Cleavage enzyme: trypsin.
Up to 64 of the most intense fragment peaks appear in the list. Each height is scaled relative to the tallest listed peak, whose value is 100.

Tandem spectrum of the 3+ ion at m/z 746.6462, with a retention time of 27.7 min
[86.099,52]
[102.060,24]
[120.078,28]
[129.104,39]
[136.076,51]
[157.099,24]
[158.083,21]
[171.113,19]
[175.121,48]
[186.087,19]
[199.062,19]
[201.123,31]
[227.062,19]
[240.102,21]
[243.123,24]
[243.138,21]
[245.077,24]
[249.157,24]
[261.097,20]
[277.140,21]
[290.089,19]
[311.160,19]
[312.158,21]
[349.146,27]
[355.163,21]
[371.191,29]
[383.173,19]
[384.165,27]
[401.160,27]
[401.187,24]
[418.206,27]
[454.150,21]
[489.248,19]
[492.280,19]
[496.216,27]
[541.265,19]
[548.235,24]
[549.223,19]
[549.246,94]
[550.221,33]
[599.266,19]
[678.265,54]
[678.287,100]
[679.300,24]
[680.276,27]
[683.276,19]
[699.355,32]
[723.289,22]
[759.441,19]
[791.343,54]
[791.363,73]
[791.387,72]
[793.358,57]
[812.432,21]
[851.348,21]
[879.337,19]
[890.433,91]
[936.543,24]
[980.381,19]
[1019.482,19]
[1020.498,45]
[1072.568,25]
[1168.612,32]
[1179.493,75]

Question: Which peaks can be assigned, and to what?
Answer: 86.099 -> Imm-L/I; 120.078 -> Imm-F; 129.104 -> a2; 136.076 -> Imm-Y; 157.099 -> b2; 175.121 -> y1; 401.160 -> b4; 418.206 -> y3; 496.216 -> internal FYNA; 548.235 -> b5; 549.246 -> y4; 678.287 -> y5; 791.363 -> y6; 879.337 -> b8-NH3; 890.433 -> y7; 1019.482 -> y8; 1179.493 -> y9

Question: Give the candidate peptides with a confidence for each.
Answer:
  GVEDFYNAYC[+57.0215]EVLEMQDR 99%

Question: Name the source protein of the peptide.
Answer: DUF262 domain-containing protein (HK440_00600, A0AAE7APQ2, Helicobacter pylori), residues 307 to 324 (other genes whose proteins hold it: 1).

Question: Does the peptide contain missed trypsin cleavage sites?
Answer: Zero.

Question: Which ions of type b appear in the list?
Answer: b2, b4 and b5.